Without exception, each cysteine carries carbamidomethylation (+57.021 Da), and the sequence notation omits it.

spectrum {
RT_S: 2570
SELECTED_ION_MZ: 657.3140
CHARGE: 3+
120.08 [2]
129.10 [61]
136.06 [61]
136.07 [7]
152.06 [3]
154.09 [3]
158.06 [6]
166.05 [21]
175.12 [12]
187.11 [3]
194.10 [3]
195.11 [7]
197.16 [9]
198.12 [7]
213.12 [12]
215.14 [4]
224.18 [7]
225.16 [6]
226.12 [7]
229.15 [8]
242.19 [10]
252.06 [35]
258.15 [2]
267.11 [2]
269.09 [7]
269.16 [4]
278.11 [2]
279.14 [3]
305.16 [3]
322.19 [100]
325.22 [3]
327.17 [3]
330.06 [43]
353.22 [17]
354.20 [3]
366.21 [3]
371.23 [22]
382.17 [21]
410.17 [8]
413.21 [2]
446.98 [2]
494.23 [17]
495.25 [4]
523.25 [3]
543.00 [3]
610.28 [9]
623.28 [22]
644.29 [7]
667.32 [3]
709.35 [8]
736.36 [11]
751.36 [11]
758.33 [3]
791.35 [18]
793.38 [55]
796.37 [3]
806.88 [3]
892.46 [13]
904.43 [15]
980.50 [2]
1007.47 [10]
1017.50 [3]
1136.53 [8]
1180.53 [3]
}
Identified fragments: 175.12 y1 +R, 322.19 y2 +F, 494.23 y4 +GD, 623.28 y5 +E, 736.36 y6 +L, 793.38 y7 +G, 892.46 y8 +V, 1007.47 y9 +D, 1136.53 y10 +E, 242.19 b2 +KL, 371.23 b3 +E, 305.16 y2-NH3, 667.32 y12-H3PO4++, 751.36 y14-H3PO4++, 791.35 y14-H2O++, 224.18 b2-H2O, 225.16 b2-NH3, 353.22 b3-H2O, 354.20 b3-NH3, 980.50 b9-H3PO4, 258.15 int KE, 120.08 imm. F
Call: KLEPAS(ph)KEDVGLEGDFR, probability 0.99
Mods: phosphorylation on S6
Formula: C82H133N22O32P
Theoretical neutral mass: 1968.9194 Da
Error: +0.4 ppm
Matched intensity: 46%
Bonds covered: 11 of 16
Protein match: Tyrosine-protein kinase Fgr (Fgr, P14234)
Residues: 8-24
Observed mass: 1968.920 Da

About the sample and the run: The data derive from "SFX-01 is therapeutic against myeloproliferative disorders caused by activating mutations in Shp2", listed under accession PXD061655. This sample is of Mus musculus origin. The sample: material: CD11b+ myeloid bone marrow cells; genotype: Ptpn11 D61G heterozygous; time: 2 h; medium: serum-free medium; extract: TiO2-enriched phosphopeptides. Proteins were cut into peptides with trypsin. The data come from Q Exactive.